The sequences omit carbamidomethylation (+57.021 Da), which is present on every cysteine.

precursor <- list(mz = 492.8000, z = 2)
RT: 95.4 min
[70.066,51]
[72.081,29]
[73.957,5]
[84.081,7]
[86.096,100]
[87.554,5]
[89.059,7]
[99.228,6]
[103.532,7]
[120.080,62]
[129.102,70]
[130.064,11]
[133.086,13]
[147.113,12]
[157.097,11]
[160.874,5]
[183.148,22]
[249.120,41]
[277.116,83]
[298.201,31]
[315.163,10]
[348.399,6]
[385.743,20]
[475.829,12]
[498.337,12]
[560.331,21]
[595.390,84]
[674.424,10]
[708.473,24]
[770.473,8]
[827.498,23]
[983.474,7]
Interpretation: FELPPLLR
Confidence in the match: moderate, 80%
Alternatives: none of these [very weak, 20%]
Fragment assignments: 86.096 (L/I immonium); 595.390 (y5); 277.116 (b2); 120.080 (F immonium); 70.066 (P immonium); 249.120 (a2); 298.201 (y5^2); 708.473 (y6); 498.337 (y4)

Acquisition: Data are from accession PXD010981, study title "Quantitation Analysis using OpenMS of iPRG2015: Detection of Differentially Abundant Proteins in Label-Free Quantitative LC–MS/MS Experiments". Material from Saccharomyces cerevisiae was analysed. Sample conditions: strain: S288c (ATCC 204508); material: tryptic digest of whole cells with spiked-in protein digests; spike-in mixture: sample 1. Digested with trypsin. Instrument: Q Exactive; fragmentation: HCD.